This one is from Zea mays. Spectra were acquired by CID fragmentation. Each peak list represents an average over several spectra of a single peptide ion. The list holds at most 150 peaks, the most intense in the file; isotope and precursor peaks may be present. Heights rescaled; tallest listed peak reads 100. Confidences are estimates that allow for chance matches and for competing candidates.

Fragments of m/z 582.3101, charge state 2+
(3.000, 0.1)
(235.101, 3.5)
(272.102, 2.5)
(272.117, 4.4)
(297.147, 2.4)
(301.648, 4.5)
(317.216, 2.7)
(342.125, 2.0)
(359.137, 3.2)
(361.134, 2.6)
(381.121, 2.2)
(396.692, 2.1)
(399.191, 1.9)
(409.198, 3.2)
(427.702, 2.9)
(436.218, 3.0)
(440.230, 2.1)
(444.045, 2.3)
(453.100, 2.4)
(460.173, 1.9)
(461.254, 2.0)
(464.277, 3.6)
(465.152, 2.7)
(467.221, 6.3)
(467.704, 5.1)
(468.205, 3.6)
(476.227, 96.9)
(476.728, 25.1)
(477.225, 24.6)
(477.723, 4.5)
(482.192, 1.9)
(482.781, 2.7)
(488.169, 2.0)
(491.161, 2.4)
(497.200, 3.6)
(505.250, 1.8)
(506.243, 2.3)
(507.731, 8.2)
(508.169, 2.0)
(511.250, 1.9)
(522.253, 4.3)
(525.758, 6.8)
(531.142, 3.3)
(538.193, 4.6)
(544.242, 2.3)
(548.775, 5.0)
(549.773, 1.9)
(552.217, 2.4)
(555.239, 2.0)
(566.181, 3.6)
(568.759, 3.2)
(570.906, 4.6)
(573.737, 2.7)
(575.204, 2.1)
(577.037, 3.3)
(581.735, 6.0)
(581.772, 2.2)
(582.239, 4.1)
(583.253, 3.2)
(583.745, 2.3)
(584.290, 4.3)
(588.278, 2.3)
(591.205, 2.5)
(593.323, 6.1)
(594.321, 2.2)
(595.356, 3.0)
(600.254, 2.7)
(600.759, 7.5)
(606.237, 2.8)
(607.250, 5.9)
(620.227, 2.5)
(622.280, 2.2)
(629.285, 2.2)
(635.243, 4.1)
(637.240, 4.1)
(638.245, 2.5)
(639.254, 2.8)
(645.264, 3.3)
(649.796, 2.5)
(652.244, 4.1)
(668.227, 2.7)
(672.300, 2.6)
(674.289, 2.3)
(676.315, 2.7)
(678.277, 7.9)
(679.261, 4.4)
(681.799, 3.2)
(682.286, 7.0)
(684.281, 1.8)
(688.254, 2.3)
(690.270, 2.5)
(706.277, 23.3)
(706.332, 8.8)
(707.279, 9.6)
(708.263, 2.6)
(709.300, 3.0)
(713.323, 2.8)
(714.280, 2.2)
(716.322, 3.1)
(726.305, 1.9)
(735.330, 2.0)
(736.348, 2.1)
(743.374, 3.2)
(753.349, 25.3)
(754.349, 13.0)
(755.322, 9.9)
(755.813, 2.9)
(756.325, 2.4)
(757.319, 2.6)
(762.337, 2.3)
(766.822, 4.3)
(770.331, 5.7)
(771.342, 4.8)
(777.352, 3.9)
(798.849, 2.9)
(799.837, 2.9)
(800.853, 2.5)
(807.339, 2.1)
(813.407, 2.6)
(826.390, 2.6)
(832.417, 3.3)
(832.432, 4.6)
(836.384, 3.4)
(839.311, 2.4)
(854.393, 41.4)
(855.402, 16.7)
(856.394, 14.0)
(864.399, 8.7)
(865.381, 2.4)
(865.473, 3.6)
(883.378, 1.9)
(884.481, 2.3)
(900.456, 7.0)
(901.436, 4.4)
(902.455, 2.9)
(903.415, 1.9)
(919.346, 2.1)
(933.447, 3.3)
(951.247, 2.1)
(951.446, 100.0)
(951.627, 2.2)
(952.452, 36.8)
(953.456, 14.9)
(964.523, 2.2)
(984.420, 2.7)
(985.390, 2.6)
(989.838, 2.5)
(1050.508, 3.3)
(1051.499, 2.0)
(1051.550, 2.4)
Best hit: IVPTC(+57.02)EFAVK
ID confidence: very strong
Alternatives: none
Mods: carbamidomethylation on C5
Formula: C53H86N12O15S
Matched intensity: 58%
Backbone bonds with an ion: 7 of 9
Residues whose order the peaks leave open: A8-K10
What each peak is:
317.216 y3
359.137 int PTC(+57.02)
427.702 y7 2+
464.277 y4
467.221 y8-H2O 2+
467.704 y8-NH3 2+
468.205 y8-NH3 2+ iso1
476.227 y8 2+
476.728 y8 2+ iso1
477.225 y8 2+ iso2
477.723 y8 2+ iso3
488.169 int PTC(+57.02)E
525.758 y9 2+
538.193 int TC(+57.02)EF
593.323 y5
594.321 y5 iso1
635.243 int PTC(+57.02)EF
706.277 int PTC(+57.02)EFA
707.279 int PTC(+57.02)EFA iso1
735.330 y6-H2O
753.349 y6
754.349 y6 iso1
836.384 y7-H2O
854.393 y7
855.402 y7 iso1
856.394 y7 iso2
933.447 y8-H2O
951.446 y8
952.452 y8 iso1
953.456 y8 iso2
1050.508 y9
1051.499 y9 iso1